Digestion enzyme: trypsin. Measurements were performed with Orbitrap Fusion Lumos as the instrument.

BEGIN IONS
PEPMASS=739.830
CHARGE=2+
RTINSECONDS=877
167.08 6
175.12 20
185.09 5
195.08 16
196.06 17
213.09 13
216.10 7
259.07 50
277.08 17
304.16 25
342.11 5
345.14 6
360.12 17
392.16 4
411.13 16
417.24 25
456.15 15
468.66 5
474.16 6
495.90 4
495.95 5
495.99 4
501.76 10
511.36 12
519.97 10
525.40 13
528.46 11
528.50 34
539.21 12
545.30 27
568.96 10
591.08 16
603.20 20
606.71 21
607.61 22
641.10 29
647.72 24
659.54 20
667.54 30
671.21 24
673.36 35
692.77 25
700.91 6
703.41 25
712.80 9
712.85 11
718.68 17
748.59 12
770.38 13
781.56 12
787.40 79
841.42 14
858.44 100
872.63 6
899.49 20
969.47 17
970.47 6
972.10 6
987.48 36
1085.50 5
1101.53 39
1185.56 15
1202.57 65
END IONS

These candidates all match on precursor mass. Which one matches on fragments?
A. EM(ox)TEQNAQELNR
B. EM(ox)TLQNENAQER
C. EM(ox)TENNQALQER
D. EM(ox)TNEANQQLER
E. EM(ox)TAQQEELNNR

Candidate D, EM(ox)TNEANQQLER.

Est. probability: 99%
Annotated peaks: 175.12 is y1, 304.16 is y2, 417.24 is y3, 545.30 is y4, 673.36 is y5, 787.40 is y6, 858.44 is y7, 987.48 is y8, 1101.53 is y9, 1202.57 is y10, 277.08 is b2, 770.38 is y6-NH3, 841.42 is y7-NH3, 969.47 is y8-H2O, 970.47 is y8-NH3, 1185.56 is y10-NH3, 213.09 is b2-CH4SO, 259.07 is b2-H2O, 360.12 is b3-H2O, 474.16 is b4-H2O, 603.20 is b5-H2O, 216.10 is int(TN), 345.14 is int(TNE)